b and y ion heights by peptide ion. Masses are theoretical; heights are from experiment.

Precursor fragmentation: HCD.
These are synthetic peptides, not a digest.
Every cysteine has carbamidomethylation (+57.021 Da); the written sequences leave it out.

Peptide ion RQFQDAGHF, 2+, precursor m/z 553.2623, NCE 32
```
166.086;20 y1
285.167;20 b2
303.145;210 y2
360.167;60 y3
373.683;10 b6(2+)
431.204;100 y4
432.235;20 b3
470.723;260 b8(2+)
546.231;20 y5
560.294;40 b4
675.321;370 b5
746.358;140 b6
803.379;1000 b7
940.438;30 b8
```

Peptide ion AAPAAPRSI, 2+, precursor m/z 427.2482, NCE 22
```
143.081;20 b2
240.134;20 b3
356.211;1000 y7(2+)
391.730;10 y8(2+)
472.288;40 y4
543.325;50 y5
614.362;40 y6
711.415;50 y7
```

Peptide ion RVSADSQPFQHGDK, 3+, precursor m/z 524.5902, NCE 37
```
147.113;60 y1
256.177;40 b2
262.140;30 y2
265.140;20 b5(2+)
308.656;40 b6(2+)
319.161;130 y3
343.209;90 b3
414.246;240 b4
414.704;150 y7(2+)
456.220;290 y4
529.273;1000 b5
584.279;90 y5
616.305;330 b6
713.329;20 b13(2+)
731.347;180 y6
744.363;230 b7
828.400;440 y7
1116.543;10 b10
```

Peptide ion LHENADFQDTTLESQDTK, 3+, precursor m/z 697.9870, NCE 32
```
147.113;110 y1
248.160;390 y2
251.150;500 b2
340.654;70 b6(2+)
363.187;190 y3
380.193;230 b3
414.188;110 b7(2+)
478.217;60 b8(2+)
491.246;120 y4
494.236;150 b4
535.731;60 b9(2+)
565.273;230 b5
578.278;650 y5
586.254;60 b10(2+)
680.300;1000 b6
707.321;870 y6
820.405;630 y7
827.368;390 b7
921.452;430 y8
955.427;200 b8
1022.500;220 y9
1070.454;160 b9
1137.527;230 y10
1272.549;20 b11
```

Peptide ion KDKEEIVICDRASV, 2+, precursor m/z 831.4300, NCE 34
```
118.086;37 y1
244.129;259 b2
372.224;148 b3
432.257;352 y4
501.267;74 b4
547.283;93 y5
630.309;204 b5
707.314;389 y6
709.869;167 y12(2+)
743.393;185 b6
767.383;296 y13(2+)
772.891;74 b13(2+)
820.398;685 y7
842.462;167 b7
919.467;1000 y8
955.546;74 b8
1032.551;500 y9
1161.593;537 y10
1290.636;333 y11
1533.758;93 y13
```

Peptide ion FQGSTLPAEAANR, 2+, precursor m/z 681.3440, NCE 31
```
175.119;30 y1
276.134;250 b2
289.162;10 y2
333.156;80 b3
360.199;30 y3
364.688;30 y7(2+)
420.188;20 b4
431.236;80 y4
560.279;30 y5
631.316;40 y6
634.320;10 b6
728.369;1000 y7
841.453;150 y8
942.500;150 y9
1029.532;90 y10
1086.554;670 y11
```

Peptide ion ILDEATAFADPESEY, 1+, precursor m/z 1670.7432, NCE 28
```
227.175;10 b2
342.202;50 b3
398.156;50 y3
471.245;60 b4
527.198;10 y4
542.282;200 b5
624.251;1000 y5
643.330;210 b6
714.367;490 b7
739.278;230 y6
810.315;70 y7
861.435;430 b8
932.472;300 b9
957.384;310 y8
1028.421;160 y9
1047.499;620 b10
1129.468;60 y10
1200.505;20 y11
1273.595;50 b12
1329.548;10 y12
1360.627;30 b13
1489.669;40 b14
```

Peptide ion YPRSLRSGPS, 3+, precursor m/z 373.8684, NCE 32
```
106.050;20 y1
203.103;90 y2
260.124;20 y3
387.224;110 b6(2+)
430.241;90 y8(2+)
430.741;120 b7(2+)
459.251;560 b8(2+)
478.767;1000 y9(2+)
503.257;20 y5
504.257;10 b4
616.341;30 y6
617.341;30 b5
703.373;100 y7
```